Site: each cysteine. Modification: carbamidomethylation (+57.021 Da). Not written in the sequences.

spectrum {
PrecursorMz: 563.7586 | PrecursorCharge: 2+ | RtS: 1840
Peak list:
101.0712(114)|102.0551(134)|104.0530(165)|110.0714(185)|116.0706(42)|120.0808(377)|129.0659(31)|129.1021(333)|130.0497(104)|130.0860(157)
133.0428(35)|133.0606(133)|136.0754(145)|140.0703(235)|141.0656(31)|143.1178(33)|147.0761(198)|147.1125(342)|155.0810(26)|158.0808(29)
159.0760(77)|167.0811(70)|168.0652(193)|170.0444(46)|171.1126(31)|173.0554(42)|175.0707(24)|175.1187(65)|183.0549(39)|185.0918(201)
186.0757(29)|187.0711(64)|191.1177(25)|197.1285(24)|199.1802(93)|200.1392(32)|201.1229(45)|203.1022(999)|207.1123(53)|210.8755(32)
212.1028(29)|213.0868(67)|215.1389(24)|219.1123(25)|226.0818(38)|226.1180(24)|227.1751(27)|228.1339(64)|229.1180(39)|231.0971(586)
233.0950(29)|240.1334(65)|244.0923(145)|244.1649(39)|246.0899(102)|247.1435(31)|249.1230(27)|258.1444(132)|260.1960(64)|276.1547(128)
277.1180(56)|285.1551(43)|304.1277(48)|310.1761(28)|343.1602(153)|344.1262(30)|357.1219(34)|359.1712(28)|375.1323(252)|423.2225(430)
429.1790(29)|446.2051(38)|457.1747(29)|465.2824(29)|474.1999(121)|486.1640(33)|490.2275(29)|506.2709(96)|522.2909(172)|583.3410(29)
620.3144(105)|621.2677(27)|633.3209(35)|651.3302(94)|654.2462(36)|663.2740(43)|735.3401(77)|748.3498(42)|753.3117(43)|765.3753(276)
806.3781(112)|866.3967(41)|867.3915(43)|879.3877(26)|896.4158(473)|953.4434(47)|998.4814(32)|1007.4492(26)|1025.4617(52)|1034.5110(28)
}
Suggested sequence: TEMNEVFEK (99%)
Formula: C48H75N11O18S; Mass error: +1.3 ppm; Cleavages seen: 8 of 8; Protein match: Betaine--homocysteine S-methyltransferase 1-like (LOC116294619, A0A6P8HSE7); Measured neutral mass: 1125.503 Da; Termini: one end was not made by the enzyme; Order not shown by the fragments: none
Peak annotations:
ion	m/z
a2	203.1022
b2	231.0971
y7	896.4158
y3	423.2225
imm. F	120.0808
y1	147.1125
y1-H2O	129.1021
y6	765.3753
internal-EMN	375.1323
y4	522.2909
imm. M	104.0530
y1-NH3	130.0860
internal-NEV	343.1602
internal-NE	244.0923
imm. E	102.0551
y2-H2O	258.1444
y2	276.1547
internal-MNEV	474.1999
internal-MN	246.0899
y5	651.3302
b2-H2O	213.0868
internal-FE	277.1180
y8	1025.4617
internal-EV-CO	201.1229
y6-NH3	748.3498
internal-EV	229.1180
internal-NE-H2O	226.0818
y5-H2O	633.3209
internal-EMN-H2O	357.1219
internal-VF	247.1435
b3-H2O	344.1262
internal-NEVF	490.2275
internal-FE-CO	249.1230
y8-H2O	1007.4492
y7-NH3	879.3877

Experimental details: In terms of species, the sample is from Actinia fragacea. Experimental condition: extract: SDT buffer protein extract, trypsin digest. The proteins were cleaved with trypsin. Measurements were performed with Q Exactive HF as the instrument.